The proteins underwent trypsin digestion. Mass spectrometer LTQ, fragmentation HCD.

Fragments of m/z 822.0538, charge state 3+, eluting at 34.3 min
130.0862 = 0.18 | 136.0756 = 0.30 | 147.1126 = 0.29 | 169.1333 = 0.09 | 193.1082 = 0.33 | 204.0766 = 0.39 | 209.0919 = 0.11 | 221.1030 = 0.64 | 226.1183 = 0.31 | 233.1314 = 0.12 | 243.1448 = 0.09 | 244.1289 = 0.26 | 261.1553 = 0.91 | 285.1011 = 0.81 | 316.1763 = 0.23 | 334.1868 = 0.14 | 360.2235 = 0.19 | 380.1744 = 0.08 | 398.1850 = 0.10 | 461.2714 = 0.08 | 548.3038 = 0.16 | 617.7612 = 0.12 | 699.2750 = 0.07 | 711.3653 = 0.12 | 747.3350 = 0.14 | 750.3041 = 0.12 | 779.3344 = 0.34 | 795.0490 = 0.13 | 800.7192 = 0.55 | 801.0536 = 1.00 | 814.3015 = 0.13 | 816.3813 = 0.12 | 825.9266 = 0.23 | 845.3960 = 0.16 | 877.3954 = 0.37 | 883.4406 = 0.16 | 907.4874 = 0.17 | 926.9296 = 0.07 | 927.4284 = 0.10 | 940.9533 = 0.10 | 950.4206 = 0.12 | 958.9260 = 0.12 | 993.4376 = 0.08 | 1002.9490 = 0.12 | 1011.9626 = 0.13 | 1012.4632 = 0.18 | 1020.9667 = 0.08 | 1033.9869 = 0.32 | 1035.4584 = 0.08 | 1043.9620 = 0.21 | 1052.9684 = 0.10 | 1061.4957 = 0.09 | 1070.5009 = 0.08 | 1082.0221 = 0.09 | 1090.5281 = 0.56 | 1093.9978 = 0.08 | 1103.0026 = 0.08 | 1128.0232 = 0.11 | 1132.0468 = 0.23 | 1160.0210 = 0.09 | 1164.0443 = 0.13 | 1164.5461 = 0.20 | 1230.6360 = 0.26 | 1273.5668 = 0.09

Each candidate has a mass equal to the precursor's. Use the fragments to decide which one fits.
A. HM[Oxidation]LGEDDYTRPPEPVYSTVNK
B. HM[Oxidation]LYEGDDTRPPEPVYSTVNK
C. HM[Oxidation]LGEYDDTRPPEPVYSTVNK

A = HM[Oxidation]LGEDDYTRPPEPVYSTVNK.

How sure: 0.99
What each peak is:
* 130.09 = y1-NH3+
* 136.08 = imm. Y
* 147.11 = y1+
* 221.10 = b2-CH4SO+
* 243.14 = y2-H2O+
* 244.13 = y2-NH3+
* 261.16 = y2+
* 285.10 = b2+
* 334.19 = b3-CH4SO+
* 360.22 = y3+
* 380.17 = b3-H2O+
* 398.19 = b3+
* 461.27 = y4+
* 548.30 = y5+
* 617.76 = b10++
* 699.28 = b6+
* 711.37 = y6+
* 750.30 = b7-CH4SO+
* 779.33 = b13++
* 800.72 = parent-CH4SO+++
* 801.05 = parent-CH4SO+++ isotope
* 814.30 = b7+
* 816.38 = parent-NH3+++
* 825.93 = y14++
* 877.40 = b15++
* 883.44 = y15++
* 907.49 = y8+
* 940.95 = y16++
* 950.42 = b16-NH3++
* 958.93 = b16++
* 993.44 = b17-H2O++
* 1033.99 = y18++
* 1043.96 = b18-H2O++
* 1052.97 = b18++
* 1082.02 = y19-NH3++
* 1090.53 = y19++
* 1132.05 = y20-CH4SO++
* 1164.04 = y20++
* 1164.55 = y20++ isotope
* 1230.64 = y11+